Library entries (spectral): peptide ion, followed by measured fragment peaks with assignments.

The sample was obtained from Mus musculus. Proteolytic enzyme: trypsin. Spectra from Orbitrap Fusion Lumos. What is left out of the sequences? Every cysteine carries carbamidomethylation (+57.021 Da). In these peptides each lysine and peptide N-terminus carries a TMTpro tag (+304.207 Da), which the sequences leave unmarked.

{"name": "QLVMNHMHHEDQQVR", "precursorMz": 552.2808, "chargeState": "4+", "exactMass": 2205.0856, "Mz": [101.071, 102.056, 104.053, 110.072, 112.087, 125.879, 155.095, 175.119, 193.110, 217.141, 230.171, 235.085, 241.112, 247.131, 252.111, 269.108, 274.190, 305.218, 322.242, 323.226, 326.149, 365.142, 366.126, 382.140, 383.151, 388.158, 402.248, 405.280, 406.172, 432.275, 433.275, 451.322, 454.223, 456.225, 513.280, 514.197, 514.291, 518.364, 520.207, 524.754, 529.337, 530.307, 545.360, 546.360, 557.797, 564.409, 590.275, 617.433, 621.827, 638.270, 645.310, 645.455, 646.329, 715.826, 756.374, 774.378, 776.472, 781.348, 890.509, 891.523, 911.437, 1048.498, 1179.530, 1180.551], "intensity": [784, 319, 1669, 9511, 360, 307, 334, 1689, 520, 361, 729, 733, 330, 422, 1006, 1218, 339, 1144, 1186, 827, 329, 395, 954, 421, 1677, 865, 556, 1044, 317, 584, 9999, 1838, 323, 973, 637, 325, 804, 1054, 313, 705, 379, 3017, 389, 5380, 448, 639, 439, 332, 334, 385, 1628, 1487, 343, 408, 359, 2890, 317, 532, 925, 318, 3603, 2846, 1031, 440], "ion": ["Imm-Q", "Imm-E", "Imm-M", "Imm-H", "Imm-R-NH3", "", "", "y1", "", "", "", "", "internal HM-CO", "", "internal NH", "internal HM", "y2", "whole tag", "", "", "", "", "", "internal HED", "internal MNH", "", "y3", "a1", "", "", "b1", "", "", "y7^2+", "y4-NH3", "internal MNHM", "b6^2+", "a2", "", "y8^2+", "b2-NH3", "y4", "", "b2", "", "", "y9^2+", "a3", "", "", "", "", "", "y11^2+", "y6-H2O", "y6", "b4", "y12^2+", "b5", "", "y7", "y8", "y9", ""]}
Probability correct: 99%

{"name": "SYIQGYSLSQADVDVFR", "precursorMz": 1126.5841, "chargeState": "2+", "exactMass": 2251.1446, "Mz": [110.072, 112.088, 116.071, 120.082, 136.076, 138.056, 158.093, 173.151, 175.120, 190.098, 204.088, 216.100, 219.151, 230.171, 233.181, 305.163, 305.216, 322.189, 364.254, 374.240, 392.248, 401.166, 402.165, 404.231, 419.159, 421.258, 451.322, 519.255, 527.317, 531.254, 536.286, 537.301, 554.312, 555.312, 635.353, 640.402, 668.397, 685.421, 715.333, 733.359, 750.385, 768.464, 796.456, 821.415, 853.478, 932.446, 949.471, 988.539, 1016.542, 1036.515, 1037.501, 1085.564, 1103.580, 1149.600, 1236.629, 1399.693, 1456.717, 1457.698, 1566.792, 1567.762, 1584.777, 1697.874, 1860.928, 2097.026], "intensity": [455, 422, 400, 616, 793, 456, 607, 385, 4440, 322, 340, 482, 415, 2106, 383, 1567, 1373, 1216, 745, 399, 4890, 414, 487, 522, 327, 9999, 332, 765, 2265, 334, 1410, 1087, 313, 5308, 8886, 1811, 3680, 569, 311, 637, 1068, 320, 2562, 1198, 1760, 535, 666, 1179, 1329, 1663, 374, 694, 1064, 859, 1782, 630, 2279, 855, 469, 977, 1200, 472, 433, 521], "ion": ["", "Imm-R-NH3", "", "Imm-F", "Imm-Y", "", "y1-NH3", "", "y1", "", "", "internal SQ", "", "", "", "y2-NH3", "whole tag", "y2", "a1", "", "b1", "internal ADVD", "internal SQAD", "y3-NH3", "", "y3", "", "y4-NH3", "a2", "", "y4", "b2-H2O", "", "b2", "y5", "a3", "b3", "", "", "y6-NH3", "y6", "a4", "b4", "y7", "b5", "y8-NH3", "y8", "", "b6", "y9", "", "b7-H2O", "b7", "y10", "y11", "y12", "y13", "", "", "", "y14", "", "y16", ""]}
Probability correct: 99%

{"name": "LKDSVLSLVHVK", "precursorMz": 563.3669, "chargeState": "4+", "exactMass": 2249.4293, "Mz": [101.072, 110.072, 110.081, 120.081, 136.076, 144.666, 159.093, 173.131, 186.568, 230.172, 237.134, 305.218, 321.980, 323.026, 323.229, 344.231, 351.130, 384.815, 404.286, 434.260, 450.317, 451.322, 483.318, 484.812, 492.275, 522.354, 523.318, 526.835, 532.338, 550.393, 565.308, 576.372, 622.392, 632.914, 637.408, 667.426, 676.426, 678.387, 687.456, 723.962, 732.973, 737.432, 768.381, 969.636], "intensity": [615, 9999, 857, 2594, 773, 494, 1719, 693, 490, 1844, 1011, 1400, 523, 641, 871, 827, 754, 573, 858, 808, 696, 5276, 814, 675, 605, 586, 1289, 1753, 594, 2948, 1024, 3252, 1749, 2343, 956, 2994, 4099, 734, 2264, 1137, 1226, 744, 830, 606], "ion": ["", "Imm-H", "", "", "", "", "", "", "", "", "internal VH", "whole tag", "", "", "", "y3^2+", "", "", "", "", "", "y1", "b3^2+", "y6-H2O^2+", "", "", "", "b4^2+", "", "y2", "", "b5^2+", "", "b6^2+", "", "b7-H2O^2+", "b7^2+", "", "y3", "b8-H2O^2+", "b8^2+", "", "", ""]}
Probability correct: 99%